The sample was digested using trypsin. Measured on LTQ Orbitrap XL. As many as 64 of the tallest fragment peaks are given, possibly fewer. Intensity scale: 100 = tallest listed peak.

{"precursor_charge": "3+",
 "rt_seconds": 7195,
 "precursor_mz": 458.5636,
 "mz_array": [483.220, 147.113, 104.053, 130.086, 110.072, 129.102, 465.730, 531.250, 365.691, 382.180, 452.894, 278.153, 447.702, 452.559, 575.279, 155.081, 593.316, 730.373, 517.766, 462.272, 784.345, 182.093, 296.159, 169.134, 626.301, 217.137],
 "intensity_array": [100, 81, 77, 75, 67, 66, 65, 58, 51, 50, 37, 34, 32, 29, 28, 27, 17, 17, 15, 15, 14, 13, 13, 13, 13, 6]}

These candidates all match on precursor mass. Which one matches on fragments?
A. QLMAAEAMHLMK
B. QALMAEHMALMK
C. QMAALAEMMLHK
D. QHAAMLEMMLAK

Answer: B

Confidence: 0.99
Peak identities: y1 at 147.113, y2 at 278.153, y4 at 462.272, y5 at 593.316, y6 at 730.373, y6 2+ at 365.691, y8 2+ at 465.730, y9 2+ at 531.250, y1-H2O at 129.102, y1-NH3 at 130.086, b2-H2O at 182.093, b3-NH3 at 296.159, b6-H2O at 626.301, b7-H2O 2+ at 382.180, b8-H2O 2+ at 447.702, b9-H2O 2+ at 483.220, precursor-H2O 3+ at 452.559, M immonium at 104.053, H immonium at 110.072, precursor-H2O 3+ M+1 at 452.894